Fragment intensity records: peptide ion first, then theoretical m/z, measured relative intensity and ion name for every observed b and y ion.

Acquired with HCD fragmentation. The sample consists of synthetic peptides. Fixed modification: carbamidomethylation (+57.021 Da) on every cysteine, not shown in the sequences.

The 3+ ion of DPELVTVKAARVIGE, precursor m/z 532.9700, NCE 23
148.0604 / 100.0 y1
205.0819 / 5.1 y2
213.0870 / 12.6 b2
342.1296 / 15.6 b3
358.2085 / 2.7 y7(2+)
422.2560 / 5.1 y8(2+)
455.2137 / 6.0 b4
471.7902 / 2.5 y9(2+)
522.3140 / 25.9 y10(2+)
571.8482 / 32.3 y11(2+)
628.3903 / 31.2 y12(2+)
640.3721 / 1.5 b12(2+)
644.3726 / 5.4 y6
692.9116 / 54.4 y13(2+)
696.9141 / 5.2 b13(2+)
715.4097 / 7.8 y7
725.4248 / 60.1 b14(2+)
741.4379 / 3.8 y14(2+)

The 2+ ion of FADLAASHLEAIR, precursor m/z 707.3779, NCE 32
175.1190 / 14.1 y1
219.1128 / 24.6 b2
288.2030 / 3.4 y2
334.1397 / 100.0 b3
359.2401 / 15.4 y3
369.7165 / 8.0 y6(2+)
413.2325 / 8.1 y7(2+)
447.2238 / 11.6 b4
448.7511 / 12.1 y8(2+)
484.2696 / 19.6 y9(2+)
488.2827 / 15.8 y4
518.2609 / 9.7 b5
540.8116 / 21.1 y10(2+)
589.2980 / 4.0 b6
598.3251 / 24.0 y11(2+)
601.3668 / 21.9 y5
633.8437 / 15.1 y12(2+)
676.3301 / 1.9 b7
738.4257 / 34.2 y6
813.3890 / 2.9 b8
825.4577 / 64.8 y7
896.4948 / 88.1 y8
926.4730 / 3.7 b9
967.5320 / 81.0 y9
1055.5156 / 2.4 b10
1080.6160 / 14.1 y10
1126.5527 / 2.3 b11
1195.6429 / 22.2 y11
1239.6368 / 2.0 b12
1266.6801 / 2.9 y12

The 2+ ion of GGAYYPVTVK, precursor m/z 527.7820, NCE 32
115.0502 / 4.0 b2
147.1128 / 9.9 y1
186.0873 / 17.9 b3
246.1812 / 8.2 y2
272.1787 / 3.2 y5(2+)
347.2289 / 28.2 y3
349.1506 / 13.3 b4
353.7103 / 3.9 y6(2+)
446.2973 / 4.2 y4
512.2140 / 2.9 b5
543.3501 / 100.0 y5
706.4134 / 59.4 y6
869.4767 / 21.4 y7
940.5139 / 2.7 y8

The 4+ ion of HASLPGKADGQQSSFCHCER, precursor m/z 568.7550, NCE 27
175.1190 / 22.7 y1
209.1033 / 90.3 b2
296.1353 / 20.7 b3
301.1292 / 17.1 y4(2+)
346.1979 / 18.7 b7(2+)
381.1445 / 24.0 y5(2+)
381.7165 / 64.1 b8(2+)
409.2194 / 59.2 b4
439.2299 / 70.4 b9(2+)
464.1922 / 44.9 y3
531.7700 / 40.4 b11(2+)
563.2936 / 60.5 b6
601.2511 / 76.5 y4
621.9335 / 60.9 y16(3+)
698.2801 / 100.0 y11(2+)
712.3179 / 38.1 y19(3+)
755.7935 / 98.9 y12(2+)
761.2817 / 34.2 y5
791.3121 / 98.6 y13(2+)
908.3502 / 29.4 y6
932.3967 / 36.6 y16(2+)
995.3822 / 24.5 y7
1082.4142 / 25.5 y8

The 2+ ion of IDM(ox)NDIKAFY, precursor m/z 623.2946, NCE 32
182.0812 / 100.0 y1
229.1183 / 41.3 b2
329.1496 / 52.2 y2
376.1537 / 23.1 b3
400.1867 / 3.7 y3
423.7049 / 1.9 b7(2+)
459.2235 / 9.9 b8(2+)
490.1966 / 18.1 b4
509.2391 / 11.5 y8(2+)
528.2817 / 68.7 y4
566.7526 / 2.4 y9(2+)
605.2236 / 56.6 b5
641.3657 / 33.3 y5
718.3076 / 18.8 b6
756.3926 / 17.7 y6
846.4026 / 7.0 b7
870.4356 / 32.3 y7
917.4397 / 36.2 b8
1017.4710 / 16.3 y8
1064.5081 / 9.6 b9
1132.4979 / 31.0 y9

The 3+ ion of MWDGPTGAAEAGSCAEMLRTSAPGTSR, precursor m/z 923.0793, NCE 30
175.1190 / 3.5 y1
262.1510 / 0.8 y2
318.1271 / 24.0 b2
433.1540 / 15.4 b3
466.7491 / 1.3 y9(2+)
490.1755 / 11.6 b4
517.2729 / 6.9 y5
523.2911 / 0.9 y10(2+)
588.3100 / 2.8 y6
588.8113 / 6.7 y11(2+)
675.3420 / 1.3 y7
688.2759 / 3.1 b6
688.8512 / 3.5 y13(2+)
745.2974 / 3.3 b7
768.8665 / 5.0 y14(2+)
776.3897 / 4.0 y8
812.3825 / 7.3 y15(2+)
816.3345 / 6.2 b8
840.8932 / 44.1 y16(2+)
876.4118 / 57.7 y17(2+)
887.3716 / 3.4 b9
940.9331 / 59.5 y18(2+)
976.4517 / 100.0 y19(2+)
1011.9702 / 40.7 y20(2+)
1016.4142 / 1.4 b10
1040.4810 / 71.8 y21(2+)
1091.0048 / 20.0 y22(2+)
1139.5311 / 43.6 y23(2+)
1168.0419 / 62.2 y24(2+)
1225.5554 / 74.2 y25(2+)
1318.5950 / 2.8 y26(2+)

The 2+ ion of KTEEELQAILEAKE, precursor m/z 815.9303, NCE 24
148.0604 / 17.9 y1
230.1499 / 16.1 b2
276.1554 / 100.0 y2
347.1925 / 93.9 y3
359.1925 / 21.2 b3
476.2351 / 56.8 y4
521.7744 / 23.6 b9(2+)
578.3164 / 19.3 b10(2+)
589.3192 / 73.8 y5
617.2777 / 23.3 b5
642.8377 / 31.7 b11(2+)
678.3563 / 18.3 b12(2+)
702.4033 / 22.4 y6
730.3618 / 23.9 b6
751.8829 / 18.2 y13(2+)
773.4404 / 56.8 y7
858.4203 / 39.5 b7
901.4989 / 39.8 y8
929.4575 / 54.2 b8
1042.5415 / 99.9 b9
1155.6256 / 57.8 b10
1272.6682 / 20.0 y11
1284.6682 / 60.9 b11
1355.7053 / 63.3 b12
1502.7584 / 30.9 y13

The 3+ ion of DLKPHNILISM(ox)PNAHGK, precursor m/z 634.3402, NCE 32
147.1128 / 8.3 y1
204.1343 / 8.4 y2
229.1183 / 14.3 b2
296.1661 / 5.5 b5(2+)
312.1666 / 13.6 y6(2+)
341.1932 / 19.6 y3
353.1876 / 75.2 b6(2+)
357.2133 / 2.2 b3
385.6843 / 2.4 y7(2+)
409.7296 / 63.4 b7(2+)
412.2303 / 6.3 y4
429.2003 / 9.4 y8(2+)
466.2716 / 26.1 b8(2+)
485.7424 / 2.9 y9(2+)
522.8137 / 3.3 b9(2+)
526.2732 / 6.1 y5
542.2844 / 2.5 y10(2+)
566.3297 / 4.9 b10(2+)
591.3250 / 14.1 b5
623.3260 / 100.0 y6
705.3679 / 17.1 b6
724.3774 / 5.9 y13(2+)
770.3614 / 10.3 y7
772.9037 / 13.8 y14(2+)
818.4519 / 15.9 b7
836.9512 / 2.3 y15(2+)
857.3934 / 51.9 y8
931.5359 / 17.1 b8
970.4775 / 25.9 y9
1044.6200 / 5.9 b9
1083.5615 / 13.6 y10
1131.6521 / 2.6 b10
1196.6456 / 3.9 y11
1310.6885 / 2.2 y12

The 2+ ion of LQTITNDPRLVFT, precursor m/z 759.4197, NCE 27
120.0655 / 3.1 y1
242.1499 / 100.0 b2
267.1339 / 27.0 y2
343.1976 / 50.1 b3
366.2024 / 0.5 y3
456.2816 / 5.0 b4
479.2864 / 0.2 y4
520.2802 / 1.5 b9(2+)
531.7825 / 1.3 y9(2+)
557.3293 / 2.7 b5
576.8222 / 4.8 b10(2+)
588.3246 / 0.2 y10(2+)
626.3564 / 4.9 b11(2+)
635.3875 / 1.6 y5
638.8484 / 1.0 y11(2+)
699.8906 / 2.5 b12(2+)
702.8777 / 1.8 y12(2+)
732.4403 / 89.1 y6
786.3992 / 5.1 b7
847.4672 / 3.8 y7
961.5101 / 9.8 y8
1039.5531 / 0.8 b9
1062.5579 / 34.0 y9
1152.6372 / 1.4 b10
1175.6418 / 13.7 y10
1251.7056 / 7.0 b11
1276.6896 / 43.5 y11
1398.7739 / 0.5 b12
1404.7482 / 0.3 y12